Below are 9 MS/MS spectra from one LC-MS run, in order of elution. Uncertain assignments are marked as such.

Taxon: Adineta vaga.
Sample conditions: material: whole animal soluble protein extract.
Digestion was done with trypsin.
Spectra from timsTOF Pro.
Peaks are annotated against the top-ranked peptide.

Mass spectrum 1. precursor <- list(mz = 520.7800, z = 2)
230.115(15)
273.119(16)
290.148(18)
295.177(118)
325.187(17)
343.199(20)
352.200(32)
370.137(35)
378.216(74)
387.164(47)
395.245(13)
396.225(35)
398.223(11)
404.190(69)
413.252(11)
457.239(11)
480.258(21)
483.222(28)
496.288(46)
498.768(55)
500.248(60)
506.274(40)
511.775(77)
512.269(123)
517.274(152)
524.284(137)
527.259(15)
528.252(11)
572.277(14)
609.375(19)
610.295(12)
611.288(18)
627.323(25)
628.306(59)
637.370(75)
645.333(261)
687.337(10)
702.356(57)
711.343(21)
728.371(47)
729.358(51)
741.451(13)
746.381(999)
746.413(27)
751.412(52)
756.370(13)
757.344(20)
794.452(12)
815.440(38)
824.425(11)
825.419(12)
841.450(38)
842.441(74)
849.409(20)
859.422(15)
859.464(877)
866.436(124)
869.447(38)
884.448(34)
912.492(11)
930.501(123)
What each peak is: nothing assigned
Best hit: no reliable match

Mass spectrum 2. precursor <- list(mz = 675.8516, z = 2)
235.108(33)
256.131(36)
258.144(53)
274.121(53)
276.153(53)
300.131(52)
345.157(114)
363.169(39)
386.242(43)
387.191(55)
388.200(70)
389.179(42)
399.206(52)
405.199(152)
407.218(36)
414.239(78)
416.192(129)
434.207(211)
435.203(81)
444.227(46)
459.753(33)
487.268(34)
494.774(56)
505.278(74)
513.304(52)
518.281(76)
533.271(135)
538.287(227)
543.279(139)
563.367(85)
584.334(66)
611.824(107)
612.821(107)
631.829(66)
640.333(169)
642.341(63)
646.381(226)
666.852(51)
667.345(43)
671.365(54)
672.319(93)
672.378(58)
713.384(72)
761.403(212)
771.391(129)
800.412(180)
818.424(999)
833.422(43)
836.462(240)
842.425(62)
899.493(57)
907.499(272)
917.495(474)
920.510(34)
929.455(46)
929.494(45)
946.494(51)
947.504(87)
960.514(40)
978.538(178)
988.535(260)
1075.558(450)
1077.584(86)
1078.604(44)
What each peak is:
y2	276.153
y3	405.199
y4	518.281
y5	646.381
y6	761.403
y7	818.424
y8	917.495
y9	988.535
y9(2+)	494.774
y10(2+)	538.287
y11(2+)	611.824
y12(2+)	640.333
b4	363.169
b5	434.207
b6	533.271
b9	833.422
b10	946.494
b11	1075.558
y2-18	258.144
y3-18	387.191
y7-18	800.412
y8-18	899.493
y12-17(2+)	631.829
b4-18	345.157
b5-18	416.192
b10-17	929.455
a6	505.278
parent-18(2+)	666.852
parent-17(2+)	667.345
int(FS)	235.108
int(GDKI)	414.239
Best hit: AGFSAVGDKIEEK, 0.99
Molecular formula: C59H95N15O21
Precursor mass error: +4.4 ppm

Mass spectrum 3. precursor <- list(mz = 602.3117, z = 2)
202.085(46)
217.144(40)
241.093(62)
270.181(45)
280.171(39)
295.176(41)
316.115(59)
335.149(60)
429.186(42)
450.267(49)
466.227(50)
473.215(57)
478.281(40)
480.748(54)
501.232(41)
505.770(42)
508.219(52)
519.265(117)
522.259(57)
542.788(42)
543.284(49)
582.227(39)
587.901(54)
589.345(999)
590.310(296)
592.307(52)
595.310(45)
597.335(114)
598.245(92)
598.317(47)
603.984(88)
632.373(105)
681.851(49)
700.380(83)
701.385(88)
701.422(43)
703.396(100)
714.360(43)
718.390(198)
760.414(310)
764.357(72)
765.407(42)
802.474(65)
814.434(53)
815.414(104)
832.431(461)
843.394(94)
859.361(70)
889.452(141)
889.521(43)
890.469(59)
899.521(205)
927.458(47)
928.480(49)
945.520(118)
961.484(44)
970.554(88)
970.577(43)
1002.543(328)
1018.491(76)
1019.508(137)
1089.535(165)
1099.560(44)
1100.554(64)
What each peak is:
y2	335.149
y4	519.265
y5	590.310
y6	703.396
y7	760.414
y8	889.452
y9	1018.491
y10	1089.535
y9-17(2+)	501.232
b6-18	595.310
int(EEG)	316.115
Best hit: IAEEGIAALC[Carbamidomethyl]R as its M+1 isotope, 0.99
Molecular formula: C50H87N15O17S

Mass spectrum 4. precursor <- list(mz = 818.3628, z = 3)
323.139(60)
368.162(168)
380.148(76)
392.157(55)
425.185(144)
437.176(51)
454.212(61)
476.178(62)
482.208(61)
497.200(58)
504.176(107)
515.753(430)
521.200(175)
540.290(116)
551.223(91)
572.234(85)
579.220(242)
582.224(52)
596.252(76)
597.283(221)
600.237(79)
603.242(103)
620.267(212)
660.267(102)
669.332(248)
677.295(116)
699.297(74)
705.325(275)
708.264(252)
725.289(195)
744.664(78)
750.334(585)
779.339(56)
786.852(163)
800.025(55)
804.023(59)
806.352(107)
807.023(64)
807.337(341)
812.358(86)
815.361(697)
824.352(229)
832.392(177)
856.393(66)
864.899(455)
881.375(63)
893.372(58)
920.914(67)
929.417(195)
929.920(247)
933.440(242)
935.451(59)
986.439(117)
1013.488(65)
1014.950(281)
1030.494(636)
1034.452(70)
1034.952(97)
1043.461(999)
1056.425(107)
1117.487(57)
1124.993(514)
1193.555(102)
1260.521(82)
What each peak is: nothing assigned
Best hit: no reliable match

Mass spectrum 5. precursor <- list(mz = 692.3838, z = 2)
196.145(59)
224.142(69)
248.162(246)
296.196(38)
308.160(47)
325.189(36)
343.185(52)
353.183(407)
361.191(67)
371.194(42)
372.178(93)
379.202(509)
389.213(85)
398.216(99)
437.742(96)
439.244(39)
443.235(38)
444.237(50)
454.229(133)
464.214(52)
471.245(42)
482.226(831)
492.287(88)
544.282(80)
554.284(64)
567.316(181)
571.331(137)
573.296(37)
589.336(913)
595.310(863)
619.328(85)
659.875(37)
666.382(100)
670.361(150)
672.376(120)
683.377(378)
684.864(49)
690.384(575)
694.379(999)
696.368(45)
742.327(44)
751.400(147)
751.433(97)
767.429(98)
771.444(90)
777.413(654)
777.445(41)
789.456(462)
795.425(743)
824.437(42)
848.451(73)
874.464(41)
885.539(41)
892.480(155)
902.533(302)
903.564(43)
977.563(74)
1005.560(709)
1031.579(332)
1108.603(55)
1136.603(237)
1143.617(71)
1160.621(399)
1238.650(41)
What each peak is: nothing assigned
Best hit: not identified

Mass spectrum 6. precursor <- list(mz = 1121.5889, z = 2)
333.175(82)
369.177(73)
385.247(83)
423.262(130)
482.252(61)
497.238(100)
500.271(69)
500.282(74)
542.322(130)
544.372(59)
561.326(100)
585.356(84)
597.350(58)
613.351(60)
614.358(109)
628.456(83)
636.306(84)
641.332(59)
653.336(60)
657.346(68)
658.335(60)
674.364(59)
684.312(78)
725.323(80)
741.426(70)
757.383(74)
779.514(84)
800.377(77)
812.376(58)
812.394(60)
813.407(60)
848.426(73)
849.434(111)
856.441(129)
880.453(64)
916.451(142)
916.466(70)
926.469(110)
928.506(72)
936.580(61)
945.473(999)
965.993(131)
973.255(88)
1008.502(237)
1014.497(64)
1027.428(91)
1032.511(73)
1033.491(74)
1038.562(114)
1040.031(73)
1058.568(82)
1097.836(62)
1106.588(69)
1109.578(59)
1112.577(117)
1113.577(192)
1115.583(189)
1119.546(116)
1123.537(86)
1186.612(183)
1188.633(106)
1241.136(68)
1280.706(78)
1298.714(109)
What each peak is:
y3	423.262
y6	674.364
y9	945.473
y10	1058.568
y11	1115.583
y12	1186.612
y20(2+)	1008.502
b5	542.322
b6	613.351
b7	741.426
b8	856.441
y6-17	657.346
b10-18	1038.562
b11-18	1109.578
b21-17(2+)	1040.031
a6	585.356
parent-18(2+)	1112.577
Best hit: LISVEAQDSLAGLP[Oxidation]SAGGHLYK, 0.30; LISVEAQDSLAGLPSAGGH[Oxidation]LYK, 0.30

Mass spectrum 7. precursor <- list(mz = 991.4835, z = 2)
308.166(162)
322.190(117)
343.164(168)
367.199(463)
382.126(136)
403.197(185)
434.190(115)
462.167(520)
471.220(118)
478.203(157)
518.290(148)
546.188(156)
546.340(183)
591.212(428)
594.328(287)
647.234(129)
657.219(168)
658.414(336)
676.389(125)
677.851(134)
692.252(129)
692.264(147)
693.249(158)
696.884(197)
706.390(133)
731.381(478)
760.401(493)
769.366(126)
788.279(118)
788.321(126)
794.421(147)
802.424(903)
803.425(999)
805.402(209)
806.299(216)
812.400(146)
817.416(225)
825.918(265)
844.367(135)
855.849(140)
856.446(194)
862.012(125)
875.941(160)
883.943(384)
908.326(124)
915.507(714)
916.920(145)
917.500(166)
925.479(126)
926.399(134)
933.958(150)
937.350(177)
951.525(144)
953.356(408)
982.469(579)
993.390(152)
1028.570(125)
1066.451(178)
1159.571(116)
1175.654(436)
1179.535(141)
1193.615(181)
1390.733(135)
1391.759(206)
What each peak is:
y3	367.199
y5	594.328
y6	731.381
y7	802.424
y8	915.507
y9	1028.570
y10	1175.654
y12	1390.733
y13(2+)	760.401
y14(2+)	825.918
b4	462.167
b5	591.212
b6	692.252
b7	806.299
b8	953.356
b9	1066.451
b10	1179.535
y14-17(2+)	817.416
b7-18	788.279
parent-17(2+)	982.469
int(LAH)	322.190
b6 M+1	693.249
y7 M+1	803.425
Best hit: DTNMETNFLLAHNLYGK as its M+1 isotope, 0.99
Molecular formula: C87H133N23O28S

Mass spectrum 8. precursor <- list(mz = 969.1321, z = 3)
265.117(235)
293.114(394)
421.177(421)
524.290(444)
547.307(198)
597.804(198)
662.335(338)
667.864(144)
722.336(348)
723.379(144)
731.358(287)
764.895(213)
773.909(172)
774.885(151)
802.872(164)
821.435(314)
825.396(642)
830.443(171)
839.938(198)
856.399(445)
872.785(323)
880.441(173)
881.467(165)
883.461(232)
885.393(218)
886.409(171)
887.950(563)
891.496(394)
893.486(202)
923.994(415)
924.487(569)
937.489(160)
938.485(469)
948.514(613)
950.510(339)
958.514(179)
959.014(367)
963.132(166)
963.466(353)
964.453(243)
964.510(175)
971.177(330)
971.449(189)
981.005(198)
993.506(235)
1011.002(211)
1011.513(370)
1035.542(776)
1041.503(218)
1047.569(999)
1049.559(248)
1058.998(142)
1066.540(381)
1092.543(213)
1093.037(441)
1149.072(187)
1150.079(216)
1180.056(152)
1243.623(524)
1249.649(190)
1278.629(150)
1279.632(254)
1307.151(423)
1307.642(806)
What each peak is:
y5	547.307
y6	662.335
y7	825.396
y8	938.485
y9	1066.540
y10(2+)	597.804
y18(2+)	1011.002
y19(2+)	1092.543
y20(2+)	1149.072
y23(2+)	1278.629
y24(2+)	1307.151
b2	293.114
b4	421.177
b7	722.336
b8	885.393
b15(2+)	774.885
b16(2+)	856.399
b21(2+)	1180.056
a2	265.117
parent-18(3+)	963.132
parent-17(3+)	963.466
y19(2+) M+1	1093.037
y24(2+) M+1	1307.642
Best hit: YEGASTLYGPH[Oxidation]TLAAYQQIYDDLATK, 0.30; YEGASTLYGP[Oxidation]HTLAAYQQIYDDLATK, 0.30

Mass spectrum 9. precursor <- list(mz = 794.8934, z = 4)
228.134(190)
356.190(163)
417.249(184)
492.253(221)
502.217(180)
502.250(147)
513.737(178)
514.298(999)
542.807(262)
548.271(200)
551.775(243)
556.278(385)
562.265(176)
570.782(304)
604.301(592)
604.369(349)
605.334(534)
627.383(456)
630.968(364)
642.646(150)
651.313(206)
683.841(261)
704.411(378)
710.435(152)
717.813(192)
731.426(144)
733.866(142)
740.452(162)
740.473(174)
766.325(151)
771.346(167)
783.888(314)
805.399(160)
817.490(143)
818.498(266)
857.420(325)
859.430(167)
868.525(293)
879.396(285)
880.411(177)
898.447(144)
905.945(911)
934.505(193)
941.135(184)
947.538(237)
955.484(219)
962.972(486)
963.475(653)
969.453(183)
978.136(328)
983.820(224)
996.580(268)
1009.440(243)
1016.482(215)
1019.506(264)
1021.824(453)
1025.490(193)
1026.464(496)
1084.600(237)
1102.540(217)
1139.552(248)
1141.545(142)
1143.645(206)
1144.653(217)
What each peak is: nothing assigned
Best hit: unknown